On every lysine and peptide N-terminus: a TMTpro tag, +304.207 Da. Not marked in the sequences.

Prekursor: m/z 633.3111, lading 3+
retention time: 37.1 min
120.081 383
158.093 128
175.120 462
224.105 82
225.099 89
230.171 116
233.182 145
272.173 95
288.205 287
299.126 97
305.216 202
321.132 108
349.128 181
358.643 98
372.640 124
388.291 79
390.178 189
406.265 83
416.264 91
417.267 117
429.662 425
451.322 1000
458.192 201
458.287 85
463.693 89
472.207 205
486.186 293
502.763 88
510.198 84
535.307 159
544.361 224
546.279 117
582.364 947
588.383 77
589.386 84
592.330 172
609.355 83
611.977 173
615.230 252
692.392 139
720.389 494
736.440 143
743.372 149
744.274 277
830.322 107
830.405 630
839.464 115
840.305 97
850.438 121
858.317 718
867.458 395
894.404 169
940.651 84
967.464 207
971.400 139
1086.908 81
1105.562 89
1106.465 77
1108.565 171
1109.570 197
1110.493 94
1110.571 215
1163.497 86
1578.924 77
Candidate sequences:
#1 TEGQFHSNM[Oxidation]EELR - 0.99
Share of listed intensity explained: 36% | Backbone bonds with an ion: 9 of 12 | Precursor neutral mass: 1896.911 Da | Residues the ladder does not order: N8-E11
Peak labels:
120.081 383 [Imm-F]
158.093 128 [y(1)-NH3]
175.120 462 [y(1)]
224.105 82 [n/a]
225.099 89 [n/a]
230.171 116 [n/a]
233.182 145 [n/a]
272.173 95 [n/a]
288.205 287 [y(2)]
299.126 97 [n/a]
305.216 202 [cleaved tag]
321.132 108 [n/a]
349.128 181 [n/a]
358.643 98 [n/a]
372.640 124 [n/a]
388.291 79 [n/a]
390.178 189 [n/a]
406.265 83 [b(1)]
416.264 91 [n/a]
417.267 117 [n/a]
429.662 425 [n/a]
451.322 1000 [n/a]
458.192 201 [n/a]
458.287 85 [n/a]
463.693 89 [n/a]
472.207 205 [n/a]
486.186 293 [n/a]
502.763 88 [b(6)++]
510.198 84 [n/a]
535.307 159 [b(2)]
544.361 224 [n/a]
546.279 117 [b(7)++]
582.364 947 [n/a]
588.383 77 [n/a]
589.386 84 [n/a]
592.330 172 [b(3)]
609.355 83 [n/a]
611.977 173 [prec-CH4SO+++]
615.230 252 [n/a]
692.392 139 [a(4)]
720.389 494 [b(4)]
736.440 143 [n/a]
743.372 149 [y(6)-CH4SO]
744.274 277 [n/a]
830.322 107 [n/a]
830.405 630 [y(7)-CH4SO]
839.464 115 [a(5)]
840.305 97 [n/a]
850.438 121 [b(5)-NH3]
858.317 718 [n/a]
867.458 395 [b(5)]
894.404 169 [y(7)]
940.651 84 [n/a]
967.464 207 [y(8)-CH4SO]
971.400 139 [n/a]
1086.908 81 [n/a]
1105.562 89 [n/a]
1106.465 77 [n/a]
1108.565 171 [n/a]
1109.570 197 [n/a]
1110.493 94 [n/a]
1110.571 215 [n/a]
1163.497 86 [n/a]
1578.924 77 [n/a]

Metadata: The biological material was derived from Mus musculus. Conditions of this sample: run type: fraction series; material: cerebellum; fraction: 30. The peptides come from proteins digested with trypsin. How were the spectra acquired? On Orbitrap Exploris 480, using HCD.